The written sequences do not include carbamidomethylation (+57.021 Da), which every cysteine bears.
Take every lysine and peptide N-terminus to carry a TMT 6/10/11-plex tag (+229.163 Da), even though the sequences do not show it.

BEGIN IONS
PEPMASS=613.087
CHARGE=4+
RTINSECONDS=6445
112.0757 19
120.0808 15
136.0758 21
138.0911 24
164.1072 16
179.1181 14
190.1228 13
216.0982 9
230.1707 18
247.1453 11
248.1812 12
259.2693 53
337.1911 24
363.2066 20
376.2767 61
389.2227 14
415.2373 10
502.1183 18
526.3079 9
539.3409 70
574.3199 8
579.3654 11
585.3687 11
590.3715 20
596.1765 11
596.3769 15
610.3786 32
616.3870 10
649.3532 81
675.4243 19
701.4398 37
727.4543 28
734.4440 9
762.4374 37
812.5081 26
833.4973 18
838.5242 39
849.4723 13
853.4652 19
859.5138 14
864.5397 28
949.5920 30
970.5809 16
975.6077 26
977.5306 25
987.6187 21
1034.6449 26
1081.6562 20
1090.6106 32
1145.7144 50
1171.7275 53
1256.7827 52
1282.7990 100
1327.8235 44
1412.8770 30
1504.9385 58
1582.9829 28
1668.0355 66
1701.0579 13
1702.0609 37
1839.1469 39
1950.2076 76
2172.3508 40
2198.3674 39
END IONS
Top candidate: FNTGISQLM[Oxidation]VFINEAYK
Confidence: high, 99%
Formula: C107[13C]8H179N23[15N]2O31S; Share of listed intensity explained: 24%; Backbone bonds with an ion: 9 of 16; Protein: Leucine--tRNA ligase (leuS, P36430); Location: 673-689; Species: Bacillus subtilis; Measured neutral mass: 2448.319 Da; Order not shown by the fragments: F1-G4, M9-I12, N13-E14
Peak assignments:
* 120.08 = imm F
* 136.08 = imm Y
* 230.17 = whole tag
* 376.28 = y1
* 539.34 = y2
* 574.32 = b3-H2O
* 610.38 = y3
* 649.35 = b4
* 734.44 = a5
* 762.44 = b5
* 849.47 = b6
* 853.47 = y5
* 977.53 = b7
* 1090.61 = b8

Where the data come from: Taxon: Bacillus subtilis PY79. Sample details: strain: PY79; material: mature spores; extract: high pH reversed-phase peptide fraction; fraction: 7. Cleavage enzyme: trypsin. The instrument used was Orbitrap Fusion.